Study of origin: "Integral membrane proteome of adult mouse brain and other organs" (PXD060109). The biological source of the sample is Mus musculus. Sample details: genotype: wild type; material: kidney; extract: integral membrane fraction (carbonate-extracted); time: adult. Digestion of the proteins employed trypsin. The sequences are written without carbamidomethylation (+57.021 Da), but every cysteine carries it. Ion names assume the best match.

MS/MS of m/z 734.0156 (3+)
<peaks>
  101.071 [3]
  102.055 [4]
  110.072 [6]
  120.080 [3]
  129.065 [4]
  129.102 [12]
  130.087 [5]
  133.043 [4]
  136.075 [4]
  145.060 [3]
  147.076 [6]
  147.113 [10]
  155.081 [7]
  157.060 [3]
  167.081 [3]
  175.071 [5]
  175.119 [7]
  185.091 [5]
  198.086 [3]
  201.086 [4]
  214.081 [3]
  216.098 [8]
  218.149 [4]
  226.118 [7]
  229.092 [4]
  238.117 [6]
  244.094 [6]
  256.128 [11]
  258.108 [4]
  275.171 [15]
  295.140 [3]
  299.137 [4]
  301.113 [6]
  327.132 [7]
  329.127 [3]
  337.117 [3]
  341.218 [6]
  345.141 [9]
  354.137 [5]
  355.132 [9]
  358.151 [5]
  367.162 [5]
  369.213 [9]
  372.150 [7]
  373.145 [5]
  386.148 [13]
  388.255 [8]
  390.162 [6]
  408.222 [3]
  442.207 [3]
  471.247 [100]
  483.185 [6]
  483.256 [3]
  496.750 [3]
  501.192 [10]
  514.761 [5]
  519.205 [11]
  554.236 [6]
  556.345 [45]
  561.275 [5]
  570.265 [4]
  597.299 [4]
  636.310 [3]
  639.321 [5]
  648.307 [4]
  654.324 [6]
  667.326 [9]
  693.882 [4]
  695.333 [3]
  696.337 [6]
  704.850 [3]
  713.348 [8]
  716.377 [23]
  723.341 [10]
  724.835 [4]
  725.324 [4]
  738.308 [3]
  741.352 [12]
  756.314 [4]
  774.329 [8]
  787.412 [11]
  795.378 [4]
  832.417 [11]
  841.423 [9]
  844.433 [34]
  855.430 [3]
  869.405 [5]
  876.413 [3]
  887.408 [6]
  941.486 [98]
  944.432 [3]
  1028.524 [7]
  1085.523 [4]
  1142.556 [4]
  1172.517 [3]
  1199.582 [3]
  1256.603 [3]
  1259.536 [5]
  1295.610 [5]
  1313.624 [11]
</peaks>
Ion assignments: 147.113 y_1 +K, 218.149 y_2 +A, 275.171 y_3 +G, 388.255 y_4 +L, 556.345 y_6 +PA, 716.377 y_7 +C, 787.412 y_8 +A, 844.433 y_9 +G, 941.486 y_10 +P, 471.247 y_10(2+), 1028.524 y_11 +S, 514.761 y_11(2+), 1142.556 y_13 +GG, 1199.582 y_14 +G, 1256.603 y_15 +G, 1313.624 y_16 +G, 841.423 y_20(2+), 175.071 b_2 +SS, 390.162 b_5 +SGA, 519.205 b_6 +E, 774.329 b_9 +PSA, 887.408 b_10 +L, 944.432 b_11 +G, 1172.517 b_15, 129.102 y_1-H2O, 130.087 y_1-NH3, 1295.610 y_16-H2O, 648.307 y_16-H2O(2+), 704.850 y_17-H2O(2+), 832.417 y_20-H2O(2+), 157.060 b_2-H2O, 244.094 b_3-H2O, 301.113 b_4-H2O, 372.150 b_5-H2O, 501.192 b_6-H2O, 756.314 b_9-H2O, 869.405 b_10-H2O, 147.076 a_2, 101.071 int GA-CO, 129.065 int GA, 145.060 int SG, 155.081 int PG, 167.081 int PS-H2O, 185.091 int PS, 198.086 int SGA-H2O, 201.086 int AE, 216.098 int SGA, 226.118 int PGA, 229.092 int GGGG, 238.117 int PSA-H2O, 256.128 int PSA, 258.108 int GAE, 299.137 int GGSP, 329.127 int ACP, 345.141 int SGAE, 369.213 int PSAL, 386.148 int PGAC, 483.256 int PSALGG, 554.236 int PGACPA, 102.055 Imm-E, 133.043 Imm-C(cam)
Shortlist:
1) SSSGAEPSALGGGGGSPGACPALGAK 99%
Formula: C89H146N28O35S; Explained intensity: 77%; Source protein: Reticulon-3 (Rtn3, Q9ES97); Residues: 16-41; Species: Mus musculus; Neutral mass: 2199.025 Da; Specificity: one end was not made by the enzyme